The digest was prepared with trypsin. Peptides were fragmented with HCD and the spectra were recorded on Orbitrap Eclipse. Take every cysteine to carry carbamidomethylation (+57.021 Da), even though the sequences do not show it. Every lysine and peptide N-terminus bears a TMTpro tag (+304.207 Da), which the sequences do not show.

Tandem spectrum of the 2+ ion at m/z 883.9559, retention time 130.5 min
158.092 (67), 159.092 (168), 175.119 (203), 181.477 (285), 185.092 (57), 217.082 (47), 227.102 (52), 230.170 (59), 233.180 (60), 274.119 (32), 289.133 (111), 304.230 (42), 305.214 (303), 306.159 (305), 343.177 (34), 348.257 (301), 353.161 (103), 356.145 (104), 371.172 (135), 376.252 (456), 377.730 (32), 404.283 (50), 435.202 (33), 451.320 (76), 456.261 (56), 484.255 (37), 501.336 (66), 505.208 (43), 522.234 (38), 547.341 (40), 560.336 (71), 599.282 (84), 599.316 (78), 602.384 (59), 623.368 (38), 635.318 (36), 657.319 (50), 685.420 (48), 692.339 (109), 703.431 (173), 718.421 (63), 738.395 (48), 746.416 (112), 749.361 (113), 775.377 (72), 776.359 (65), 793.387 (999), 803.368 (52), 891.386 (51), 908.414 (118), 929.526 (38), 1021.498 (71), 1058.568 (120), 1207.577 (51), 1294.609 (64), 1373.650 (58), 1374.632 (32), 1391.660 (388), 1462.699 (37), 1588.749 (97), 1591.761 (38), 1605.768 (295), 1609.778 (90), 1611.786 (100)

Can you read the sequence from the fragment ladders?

Precursor m/z 883.9559 at 2+ works out to 1765.897 Da neutral mass.

y series from the C-terminal end, starting value H2O + H+ (19.018):
y1 175.119: +156.101 = R
y2 306.159: +131.040 = M
y3 435.202: +129.043 = E
y4 522.234: +87.032 = S
y5 635.318: +113.084 = L/I
y6 692.339: +57.021 = G
y7 793.387: +101.048 = T
y8 908.414: +115.027 = D
y9 1021.498: +113.084 = L/I
y10 1207.577: +186.079 = W
y11 1294.609: +87.032 = S
y12 1391.660: +97.051 = P
MH+ exceeds the last y ion by 375.24, corresponding to A with the terminal +304.21

The b ions, taken from the N-terminus, build up from a proton (1.007):
b1 376.252: +375.245 = A with the terminal +304.21
b3 560.336: +184.084 = possibly P + S
b4 746.416: +186.080 = W

The peptide comes out as APSWIDTGLSEMR, calculated mass 1765.899 Da. The mass differences alone cannot distinguish L from I.

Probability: 99%
Annotation: 158.09 [y1-NH3], 159.09 [imm(W)], 175.12 [y1], 185.09 [internal-PS], 217.08 [internal-DT], 274.12 [internal-SW], 289.13 [y2-NH3], 305.21 [cleaved tag], 306.16 [y2], 348.26 [a1], 353.16 [internal-PSW-H2O], 371.17 [internal-PSW], 376.25 [b1], 435.20 [y3], 484.26 [internal-PSWI], 505.21 [y4-NH3], 522.23 [y4], 560.34 [b3], 599.28 [internal-PSWID], 635.32 [y5], 692.34 [y6], 718.42 [a4], 746.42 [b4], 775.38 [y7-H2O], 776.36 [y7-NH3], 793.39 [y7], 891.39 [y8-NH3], 908.41 [y8], 1021.50 [y9], 1207.58 [y10], 1294.61 [y11], 1373.65 [y12-H2O], 1374.63 [y12-NH3], 1391.66 [y12]